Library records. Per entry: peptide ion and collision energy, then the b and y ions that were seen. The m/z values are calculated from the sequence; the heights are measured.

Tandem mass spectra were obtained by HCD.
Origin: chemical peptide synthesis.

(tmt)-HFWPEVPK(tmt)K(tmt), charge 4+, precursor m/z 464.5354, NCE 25
(257.652, 2) b2²⁺
(277.534, 2) y3³⁺
(350.692, 24) b3²⁺
(367.229, 8) b1
(376.276, 1) y1
(385.922, 32) y6³⁺
(399.218, 5) b4²⁺
(415.797, 44) y3²⁺
(447.948, 2) y7³⁺
(463.740, 6) b5²⁺
(513.274, 2) b6²⁺
(514.298, 27) b2
(529.852, 13) y5²⁺
(578.379, 100) y6²⁺
(671.418, 1) y7²⁺
(700.377, 18) b3
(830.586, 1) y3
(926.472, 2) b5

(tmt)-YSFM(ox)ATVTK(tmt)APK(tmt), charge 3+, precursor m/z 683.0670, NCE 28
(376.276, 21) y1
(393.234, 43) b1
(451.315, 31) y4²⁺
(473.328, 100) y2
(480.266, 18) b2
(501.839, 46) y5²⁺
(544.366, 40) y3
(551.373, 33) y6²⁺
(601.897, 18) y7²⁺
(627.334, 12) b3
(637.416, 20) y8²⁺
(710.934, 11) y9²⁺
(752.418, 37) b9²⁺
(784.468, 11) y10²⁺
(787.936, 49) b10²⁺
(827.984, 27) y11²⁺
(845.406, 4) b5
(901.624, 5) y4
(1002.671, 10) y5
(1045.523, 6) b7

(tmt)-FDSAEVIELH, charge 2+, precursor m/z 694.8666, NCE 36
(156.077, 100) y1
(269.161, 23) y2
(377.239, 4) b1
(398.203, 6) y3
(492.266, 11) b2
(511.287, 2) y4
(579.298, 6) b3
(650.335, 11) b4
(779.377, 64) b5
(878.446, 60) b6
(991.530, 22) b7
(1120.572, 34) b8
(1233.656, 6) b9

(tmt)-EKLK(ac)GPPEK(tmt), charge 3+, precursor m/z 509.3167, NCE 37
(301.689, 27) y3²⁺
(350.216, 58) y4²⁺
(359.213, 8) b1
(376.276, 66) y1
(385.752, 8) b4²⁺
(414.263, 8) b5²⁺
(462.789, 10) b6²⁺
(463.779, 3) y6²⁺
(487.308, 31) b2
(505.318, 17) y2
(584.369, 6) y8²⁺
(600.392, 14) b3
(602.371, 100) y3
(699.424, 29) y4
(756.445, 33) y5
(770.497, 13) b4
(827.519, 17) b5

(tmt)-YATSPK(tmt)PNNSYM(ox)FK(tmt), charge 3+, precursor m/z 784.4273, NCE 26
(376.276, 17) y1
(393.234, 17) b1
(553.834, 100) b6²⁺
(652.350, 17) b4
(659.382, 17) b8²⁺
(716.403, 17) b9²⁺
(759.919, 33) b10²⁺
(841.451, 17) b11²⁺
(850.466, 33) y10²⁺
(944.506, 17) y12²⁺
(980.024, 33) y13²⁺
(1245.614, 17) y8

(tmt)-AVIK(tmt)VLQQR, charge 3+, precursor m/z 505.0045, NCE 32
(175.119, 33) y1
(435.812, 67) b4²⁺
(485.347, 100) b5²⁺
(541.889, 100) b6²⁺
(605.918, 100) b7²⁺
(606.903, 33) y8²⁺
(669.947, 100) b8²⁺